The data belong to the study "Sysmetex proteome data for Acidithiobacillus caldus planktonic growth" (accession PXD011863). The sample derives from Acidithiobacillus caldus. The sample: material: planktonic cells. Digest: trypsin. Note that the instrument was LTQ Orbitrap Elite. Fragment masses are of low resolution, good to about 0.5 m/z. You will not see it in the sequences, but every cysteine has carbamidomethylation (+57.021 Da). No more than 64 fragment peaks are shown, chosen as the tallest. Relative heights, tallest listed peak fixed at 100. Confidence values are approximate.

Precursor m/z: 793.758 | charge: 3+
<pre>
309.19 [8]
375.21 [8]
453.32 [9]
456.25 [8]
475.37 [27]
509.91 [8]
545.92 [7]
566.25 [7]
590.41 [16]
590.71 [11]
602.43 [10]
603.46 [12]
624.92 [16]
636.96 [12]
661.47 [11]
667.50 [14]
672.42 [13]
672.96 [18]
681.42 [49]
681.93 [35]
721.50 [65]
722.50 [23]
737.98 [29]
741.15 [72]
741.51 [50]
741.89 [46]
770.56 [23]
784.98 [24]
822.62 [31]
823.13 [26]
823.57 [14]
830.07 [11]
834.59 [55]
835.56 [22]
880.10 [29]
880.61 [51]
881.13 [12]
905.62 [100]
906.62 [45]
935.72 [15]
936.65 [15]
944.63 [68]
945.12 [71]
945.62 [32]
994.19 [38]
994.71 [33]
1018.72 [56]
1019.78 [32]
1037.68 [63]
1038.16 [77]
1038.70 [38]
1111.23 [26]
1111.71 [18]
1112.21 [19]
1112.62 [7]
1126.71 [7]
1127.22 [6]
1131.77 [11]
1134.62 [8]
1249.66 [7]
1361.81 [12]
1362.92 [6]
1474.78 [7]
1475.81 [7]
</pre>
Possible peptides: {"ASFSVEDLRENLLALMDSLKK": 0.99}
Elemental formula: C104H175N27O34S | Bond coverage: 15 of 20 | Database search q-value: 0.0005 | Protein's organism: Acidithiobacillus caldus | Measured neutral mass: 2378.252 Da
Assignments: 475.37 [y4]; 590.41 [y5]; 721.50 [y6]; 834.59 [y7]; 905.62 [y8]; 1018.72 [y9]; 509.91 [y9^2+]; 1131.77 [y10]; 566.25 [y10^2+]; 822.62 [y14^2+]; 880.10 [y15^2+]; 944.63 [y16^2+]; 994.19 [y17^2+]; 1037.68 [y18^2+]; 1111.23 [y19^2+]; 741.15 [y19^3+]; 770.56 [y20^3+]; 1134.62 [b10]; 624.92 [b11^2+]; 1361.81 [b12]; 681.42 [b12^2+]; 1474.78 [b13]; 737.98 [b13^2+]; 830.07 [b15^2+]; 935.72 [y16-H2O^2+]; 375.21 [b4-H2O]; 603.46 [b6-H2O]; 672.42 [b12-H2O^2+]; 453.32 [y8^2+ or y12-H2O^3+]; 722.50 [y6 iso1]; 835.56 [y7 iso1]; 906.62 [y8 iso1]; 1019.78 [y9 iso1]; 1362.92 [b12 iso1]; 1475.81 [b13 iso1]